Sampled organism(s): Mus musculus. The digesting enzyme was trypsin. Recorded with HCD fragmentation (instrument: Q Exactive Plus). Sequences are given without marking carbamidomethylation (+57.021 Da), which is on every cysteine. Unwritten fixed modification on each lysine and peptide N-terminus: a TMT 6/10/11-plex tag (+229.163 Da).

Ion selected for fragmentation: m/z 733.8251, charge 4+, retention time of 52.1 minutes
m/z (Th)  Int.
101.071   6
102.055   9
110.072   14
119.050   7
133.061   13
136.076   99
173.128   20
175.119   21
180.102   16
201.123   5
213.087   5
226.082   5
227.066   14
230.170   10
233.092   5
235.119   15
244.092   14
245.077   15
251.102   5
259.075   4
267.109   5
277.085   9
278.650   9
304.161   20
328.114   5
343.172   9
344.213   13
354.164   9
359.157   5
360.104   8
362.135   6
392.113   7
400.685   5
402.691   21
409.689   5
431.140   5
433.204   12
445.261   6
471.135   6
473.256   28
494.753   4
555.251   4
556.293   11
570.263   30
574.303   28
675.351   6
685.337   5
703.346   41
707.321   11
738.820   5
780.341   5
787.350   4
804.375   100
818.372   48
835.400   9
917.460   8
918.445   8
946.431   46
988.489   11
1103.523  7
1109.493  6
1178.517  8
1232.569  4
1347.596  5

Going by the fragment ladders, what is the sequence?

A precursor at m/z 733.8251 with charge 4+ means a neutral mass of 2931.271 Da.

Beginning at water plus a proton (19.018), read the y ions from the C-terminus:
y1 175.119: +156.101 = R
y2 304.161: +129.042 = E
y3 433.204: +129.043 = E
y4 570.263: +137.059 = H
y5 707.321: +137.058 = H
y6 804.375: +97.054 = P
y7 917.460: +113.085 = L/I
y8 988.489: +71.029 = A
y9 1103.523: +115.034 = D
y10 1232.569: +129.046 = E
y11 1347.596: +115.027 = D
MH+ - last y ion: 1584.68 = a gap of unknown composition

b-ion series, N-terminus onward, starting at 1.007 (a proton):
b1 344.213: +343.206 = N with the terminal +229.16
b2 473.256: +129.043 = E
b3 574.303: +101.047 = T
b4 703.346: +129.043 = E
b5 818.372: +115.026 = D
b6 946.431: +128.059 = Q
b7 1109.493: +163.062 = Y

Given the precursor mass, the b ion at 1109.493 and the y ion at 1347.596 break bonds that are 476.20 apart: a gap of unknown composition

Putting the steps together: NETEDQY<476.20>DEDALPHHEER. This is not a full sequence. Read L as L or I.

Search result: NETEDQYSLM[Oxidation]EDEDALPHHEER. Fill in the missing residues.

SLM[Oxidation]E accounts for the 476.20 gap (calc. 476.194).
Whole peptide: calculated 2931.267 Da, measured 2931.271.

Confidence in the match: high
Matched peaks: 175.119: y1+; 304.161: y2+; 433.204: y3+; 570.263: y4+; 707.321: y5+; 354.164: y5++; 804.375: y6+; 402.691: y6++; 917.460: y7+; 988.489: y8+; 494.753: y8++; 1103.523: y9+; 1232.569: y10+; 1347.596: y11+; 738.820: y12++; 344.213: b1+; 473.256: b2+; 574.303: b3+; 703.346: b4+; 818.372: b5+; 946.431: b6+; 1109.493: b7+; 787.350: y6-NH3+; 556.293: b3-H2O+; 685.337: b4-H2O+; 1178.517: b8-H2O+; 445.261: a2+; 675.351: a4+; 173.128: internal SL-CO; 201.123: internal SL; 227.066: internal ED-H2O; 233.092: internal YS-H2O; 235.119: internal PH; 244.092: internal DQ; 245.077: internal ED; 251.102: internal YS; 259.075: internal M[Oxidation]E-H2O; 267.109: internal HE; 277.085: internal M[Oxidation]E; 360.104: internal DED; 392.113: internal M[Oxidation]ED; 431.140: internal DEDA; 101.071: imm. Q; 102.055: imm. E; 110.072: imm. H; 136.076: imm. Y; 230.170: cleaved tag